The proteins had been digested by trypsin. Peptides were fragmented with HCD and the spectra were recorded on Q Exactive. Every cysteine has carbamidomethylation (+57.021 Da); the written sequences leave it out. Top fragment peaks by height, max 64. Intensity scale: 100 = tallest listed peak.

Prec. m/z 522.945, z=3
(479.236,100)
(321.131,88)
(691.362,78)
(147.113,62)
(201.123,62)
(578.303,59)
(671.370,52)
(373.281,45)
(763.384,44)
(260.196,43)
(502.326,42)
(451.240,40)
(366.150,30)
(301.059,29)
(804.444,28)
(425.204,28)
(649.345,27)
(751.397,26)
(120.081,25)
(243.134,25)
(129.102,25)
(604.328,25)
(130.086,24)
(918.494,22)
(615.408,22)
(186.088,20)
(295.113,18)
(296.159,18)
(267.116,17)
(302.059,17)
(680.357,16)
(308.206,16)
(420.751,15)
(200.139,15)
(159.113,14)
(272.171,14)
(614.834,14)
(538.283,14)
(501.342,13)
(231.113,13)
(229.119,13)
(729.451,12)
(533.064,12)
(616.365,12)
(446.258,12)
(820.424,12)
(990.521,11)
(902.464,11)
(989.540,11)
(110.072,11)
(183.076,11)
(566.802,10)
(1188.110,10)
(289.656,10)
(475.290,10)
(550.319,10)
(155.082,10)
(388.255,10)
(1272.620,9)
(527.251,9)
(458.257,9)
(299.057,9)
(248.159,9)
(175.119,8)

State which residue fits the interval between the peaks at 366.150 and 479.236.
The spacing comes out at 113.086. That corresponds to leucine or isoleucine (L/I), residue mass 113.084.

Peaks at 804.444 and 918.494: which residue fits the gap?
Delta = 114.050; match: asparagine (N) (residue mass 114.043).

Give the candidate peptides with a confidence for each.
HGGGGIVANLSEQSLK
Probability: 0.99

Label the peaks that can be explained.
- 110.072: imm(H)
- 129.102: y1-H2O
- 130.086: y1-NH3
- 147.113: y1
- 186.088: int. AN
- 201.123: int. LS
- 231.113: b6-H2O^2
- 260.196: y2
- 289.656: b7^2
- 366.150: b5
- 451.240: y8-NH3^2
- 458.257: y4-NH3
- 475.290: y4
- 479.236: b6
- 578.303: b7
- 604.328: y5
- 649.345: b8
- 691.362: y6
- 763.384: b9
- 804.444: y7
- 918.494: y8
- 989.540: y9

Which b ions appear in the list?
b5, b6, b7, b8 and b9.

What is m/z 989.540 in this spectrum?
The annotation at m/z 989.540 is y9, which stands for the last 9 residues (ANLSEQSLK), charge 1+.

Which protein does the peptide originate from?
Protein phosphatase 1 regulatory subunit 7 (Ppp1r7, Q3UM45), residues 35 to 50.